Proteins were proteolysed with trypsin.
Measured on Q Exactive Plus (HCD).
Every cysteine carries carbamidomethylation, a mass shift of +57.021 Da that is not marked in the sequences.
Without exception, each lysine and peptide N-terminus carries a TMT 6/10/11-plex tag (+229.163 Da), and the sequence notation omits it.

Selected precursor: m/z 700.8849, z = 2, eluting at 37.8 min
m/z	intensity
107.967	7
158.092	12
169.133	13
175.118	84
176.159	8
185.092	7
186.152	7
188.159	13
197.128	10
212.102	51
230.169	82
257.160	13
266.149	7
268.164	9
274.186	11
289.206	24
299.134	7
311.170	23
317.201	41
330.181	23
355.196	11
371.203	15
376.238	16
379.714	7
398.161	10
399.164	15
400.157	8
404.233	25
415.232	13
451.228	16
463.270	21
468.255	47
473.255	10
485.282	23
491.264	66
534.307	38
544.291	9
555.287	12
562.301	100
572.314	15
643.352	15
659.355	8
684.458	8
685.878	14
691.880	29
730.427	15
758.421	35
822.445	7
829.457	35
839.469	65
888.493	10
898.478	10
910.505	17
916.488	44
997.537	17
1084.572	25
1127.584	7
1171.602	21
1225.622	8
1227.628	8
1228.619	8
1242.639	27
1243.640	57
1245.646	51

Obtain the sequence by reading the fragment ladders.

The neutral mass is 1399.755 Da for the 2+ precursor at m/z 700.8849.

y series, read from the C-terminus, beginning at water plus a proton (19.018):
y1 175.118: +156.100 = R
y2 274.186: +99.068 = V
y4 485.282: +211.096 = possibly N + P
y5 572.314: +87.032 = S
y6 643.352: +71.038 = A
y8 839.469: +196.117 = possibly P + V
y9 910.505: +71.036 = A
y10 997.537: +87.032 = S
y11 1084.572: +87.035 = S
Taking the last y ion from MH+ leaves 316.19 = S with the terminal +229.16

Start at 1.007 (a proton) and follow the b series from the N-terminus:
b1 317.201: +316.194 = S with the terminal +229.16
b2 404.233: +87.032 = S
b3 491.264: +87.031 = S
b4 562.301: +71.037 = A
b5 659.355: +97.054 = P
b6 758.421: +99.066 = V
b7 829.457: +71.036 = A
b8 916.488: +87.031 = S
b10 1127.584: +211.096 = possibly N + P
Difference between MH+ less water and the last b ion: 255.17 = possibly R + V

From these steps alone: SSSAPVAS<gap 211.096>VR.

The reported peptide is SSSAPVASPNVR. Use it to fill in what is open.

The gap of 211.096 is PN, calculated 211.096.
The whole peptide comes to 1399.762 Da, against 1399.755 measured.

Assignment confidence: very high, 99%
Assignments: 175.118 [y1], 274.186 [y2], 485.282 [y4], 572.314 [y5], 643.352 [y6], 839.469 [y8], 910.505 [y9], 997.537 [y10], 1084.572 [y11], 317.201 [b1], 404.233 [b2], 491.264 [b3], 562.301 [b4], 659.355 [b5], 758.421 [b6], 829.457 [b7], 916.488 [b8], 1127.584 [b10], 158.092 [y1-NH3], 257.160 [y2-NH3], 371.203 [y3-NH3], 468.255 [y4-NH3], 555.287 [y5-NH3], 822.445 [y8-NH3], 473.255 [b3-H2O], 544.291 [b4-H2O], 898.478 [b8-H2O], 289.206 [a1], 376.238 [a2], 463.270 [a3], 534.307 [a4], 730.427 [a6], 888.493 [a8], 691.880 [parent-H2O++], 169.133 [int(PV-CO)], 185.092 [int(SP)], 197.128 [int(PV)], 212.102 [int(PN)], 268.164 [int(APV)], 299.134 [int(SPN)], 311.170 [int(PNV)], 355.196 [int(SAPV)], 230.169 [tag ion]